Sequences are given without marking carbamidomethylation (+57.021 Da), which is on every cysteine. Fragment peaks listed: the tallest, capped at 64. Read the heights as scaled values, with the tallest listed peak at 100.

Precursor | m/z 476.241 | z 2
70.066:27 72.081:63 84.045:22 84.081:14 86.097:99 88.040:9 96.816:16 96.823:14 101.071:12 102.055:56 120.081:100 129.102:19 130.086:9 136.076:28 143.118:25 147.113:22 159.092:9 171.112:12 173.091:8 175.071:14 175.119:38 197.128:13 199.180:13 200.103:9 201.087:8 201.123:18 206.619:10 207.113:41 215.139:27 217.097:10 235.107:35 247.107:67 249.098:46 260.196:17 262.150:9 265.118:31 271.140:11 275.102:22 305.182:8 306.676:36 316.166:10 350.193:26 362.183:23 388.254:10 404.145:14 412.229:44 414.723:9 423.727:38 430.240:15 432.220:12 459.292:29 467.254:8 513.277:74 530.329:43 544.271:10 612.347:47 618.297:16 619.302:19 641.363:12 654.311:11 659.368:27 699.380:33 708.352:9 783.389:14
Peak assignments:
ion	m/z
y1	147.11
y2	260.20
y3	388.25
y4	459.29
y5	530.33
y6	659.37
y1-H2O	129.10
y1-NH3	130.09
y6-H2O	641.36
b2-H2O	275.10
b3-H2O	404.15
a1	102.06
a2	265.12
int(AAQ)	271.14
immonium E-H2O	84.05
immonium K-NH3	84.08
immonium L/I	86.10
immonium Q	101.07
immonium Y	136.08
Matches:
1) EYEAAQIK: 0.99
Monoisotopic mass: 950.4709 Da

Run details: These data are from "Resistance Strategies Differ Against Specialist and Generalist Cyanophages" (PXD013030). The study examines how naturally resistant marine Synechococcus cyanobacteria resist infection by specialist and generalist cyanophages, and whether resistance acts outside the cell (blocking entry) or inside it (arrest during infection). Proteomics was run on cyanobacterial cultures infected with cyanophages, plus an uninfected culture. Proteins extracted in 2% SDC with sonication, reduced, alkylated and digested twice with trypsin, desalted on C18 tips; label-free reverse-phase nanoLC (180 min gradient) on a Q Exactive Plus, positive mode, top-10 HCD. Sample conditions: organism: Synechococcus; treatment: uninfected. Enzyme: trypsin. Fragmentation type: HCD.